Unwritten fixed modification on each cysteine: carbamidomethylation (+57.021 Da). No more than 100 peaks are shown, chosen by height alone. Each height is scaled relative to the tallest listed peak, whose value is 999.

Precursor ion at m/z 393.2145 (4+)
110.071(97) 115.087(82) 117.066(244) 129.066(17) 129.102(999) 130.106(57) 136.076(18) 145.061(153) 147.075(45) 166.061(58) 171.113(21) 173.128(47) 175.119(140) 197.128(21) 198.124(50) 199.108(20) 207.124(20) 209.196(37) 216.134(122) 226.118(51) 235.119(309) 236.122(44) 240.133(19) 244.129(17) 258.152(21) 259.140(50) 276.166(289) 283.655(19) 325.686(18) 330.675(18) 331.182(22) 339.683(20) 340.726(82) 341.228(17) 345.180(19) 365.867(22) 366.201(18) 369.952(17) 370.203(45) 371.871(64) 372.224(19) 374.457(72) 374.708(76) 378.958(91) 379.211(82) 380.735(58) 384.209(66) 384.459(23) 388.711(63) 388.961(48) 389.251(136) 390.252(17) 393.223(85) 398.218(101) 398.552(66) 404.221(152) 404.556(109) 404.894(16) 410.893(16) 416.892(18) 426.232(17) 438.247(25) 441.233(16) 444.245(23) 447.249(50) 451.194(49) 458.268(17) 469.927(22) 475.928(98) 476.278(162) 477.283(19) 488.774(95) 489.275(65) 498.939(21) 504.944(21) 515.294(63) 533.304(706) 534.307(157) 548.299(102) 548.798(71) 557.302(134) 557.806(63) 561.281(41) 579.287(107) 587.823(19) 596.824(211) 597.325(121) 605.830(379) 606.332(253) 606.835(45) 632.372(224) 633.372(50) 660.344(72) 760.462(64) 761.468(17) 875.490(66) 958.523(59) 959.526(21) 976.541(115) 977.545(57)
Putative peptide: GSSKPHTDKVGSITR
Certainty: 0.99
Modifications: none | Elemental formula: C65H112N22O23 | Precursor error: +1.2 ppm | Explained intensity: 70% | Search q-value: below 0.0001 | Precursor neutral mass: 1568.829 Da | Residues the ladder does not order: S3-K4
Assigned peaks: [(110.071, "Imm-H"), (117.066, "a2"), (145.061, "b2"), (175.119, "y1"), (198.124, "int SK-H2O"), (207.124, "int PH-CO"), (216.134, "int SK"), (235.119, "int PH"), (236.122, "int PH M+1"), (244.129, "int DK"), (258.152, "y2-H2O"), (259.140, "y2-NH3"), (276.166, "y2"), (371.871, "y10+++"), (372.224, "y3-NH3"), (378.958, "y14++++"), (379.211, "y14++++ M+1"), (380.735, "y7++"), (388.711, "prec-H2O++++"), (388.961, "prec-NH3++++"), (389.251, "y3"), (390.252, "y3 M+1"), (404.221, "y11+++"), (404.556, "y11+++ M+1"), (404.894, "y11+++ M+2"), (438.247, "y8++"), (444.245, "int TDKV"), (451.194, "int PHTD"), (458.268, "y4-H2O"), (475.928, "y13+++"), (476.278, "y4"), (477.283, "y4 M+1"), (488.774, "y9++"), (489.275, "y9++ M+1"), (504.944, "y14+++"), (515.294, "y5-H2O"), (533.304, "y5"), (534.307, "y5 M+1"), (548.299, "y10-H2O++"), (548.798, "y10-H2O++ M+1"), (557.302, "y10++"), (557.806, "y10++ M+1"), (579.287, "int PHTDK"), (596.824, "y11-H2O++"), (597.325, "y11-H2O++ M+1"), (605.830, "y11++"), (606.332, "y11++ M+1"), (606.835, "y11++ M+2"), (632.372, "y6"), (633.372, "y6 M+1"), (760.462, "y7"), (761.468, "y7 M+1"), (875.490, "y8"), (958.523, "y9-H2O"), (959.526, "y9-H2O M+1"), (976.541, "y9"), (977.545, "y9 M+1")]

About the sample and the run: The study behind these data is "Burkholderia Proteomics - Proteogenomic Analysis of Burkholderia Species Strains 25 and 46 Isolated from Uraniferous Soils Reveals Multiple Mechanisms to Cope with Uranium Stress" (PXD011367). Taxonomy: Burkholderia sp. H5.7(2011). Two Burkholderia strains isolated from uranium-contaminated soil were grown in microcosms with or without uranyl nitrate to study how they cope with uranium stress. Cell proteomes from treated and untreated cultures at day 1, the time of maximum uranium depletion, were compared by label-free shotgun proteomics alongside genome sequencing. Sample conditions: strain: SRS-46; genome: SAMN08567954; material: cells; treatment: untreated (no uranium); dose: 0 µM uranium; time: 1 day; medium: 4 M medium with 0.04% yeast extract. Proteins were subjected to digestion with trypsin. MS used: Q Exactive.